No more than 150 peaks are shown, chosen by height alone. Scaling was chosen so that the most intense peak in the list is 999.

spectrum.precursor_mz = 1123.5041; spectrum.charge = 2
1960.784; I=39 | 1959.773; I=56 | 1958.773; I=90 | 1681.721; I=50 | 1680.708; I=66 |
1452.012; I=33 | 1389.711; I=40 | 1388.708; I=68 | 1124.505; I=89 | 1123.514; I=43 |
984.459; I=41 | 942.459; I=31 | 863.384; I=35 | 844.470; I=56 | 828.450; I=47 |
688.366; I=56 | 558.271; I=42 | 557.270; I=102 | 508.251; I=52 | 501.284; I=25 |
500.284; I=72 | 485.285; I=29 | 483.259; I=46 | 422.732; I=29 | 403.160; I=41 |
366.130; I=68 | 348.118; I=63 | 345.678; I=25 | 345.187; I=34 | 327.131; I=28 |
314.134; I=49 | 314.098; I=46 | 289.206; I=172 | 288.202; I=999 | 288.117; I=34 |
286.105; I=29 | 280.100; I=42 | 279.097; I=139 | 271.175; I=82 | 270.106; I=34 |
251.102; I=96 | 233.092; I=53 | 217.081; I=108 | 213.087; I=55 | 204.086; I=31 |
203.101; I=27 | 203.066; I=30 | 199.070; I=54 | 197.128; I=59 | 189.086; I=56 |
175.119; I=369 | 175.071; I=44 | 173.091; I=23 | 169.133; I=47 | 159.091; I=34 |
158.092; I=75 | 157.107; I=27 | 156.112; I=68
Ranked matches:
1) YDSEAGFTETWDSTRPDLR | very likely, 90%
Modifications: none
Molecular formula: C97H140N26O36
Matched intensity: 67%
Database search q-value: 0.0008
Interpreted peaks: 175.119 [y1]; 288.202 [y2]; 500.284 [y4]; 844.470 [y7]; 984.459 [y17^2]; 279.097 [b2]; 366.130 [b3]; 157.107 [y1-18]; 158.092 [y1-17]; 271.175 [y2-17]; 483.259 [y4-17]; 942.459 [y8-17]; 348.118 [b3-18]; 251.102 [a2]; 175.071 [internal-DS-28]; 189.086 [internal-ST]; 199.070 [internal-SE-18]; 203.066 [internal-DS]; 213.087 [internal-PD]; 217.081 [internal-SE]; 270.106 [internal-SEA-18]; 288.117 [internal-SEA]; 345.187 [internal-STR]; 403.160 [internal-TWD]; 159.091 [imm W]; 280.100 [b2 M+1]; 289.206 [y2 M+1]; 501.284 [y4 M+1]

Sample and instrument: For digestion, trypsin was used. How were the ions fragmented? By HCD.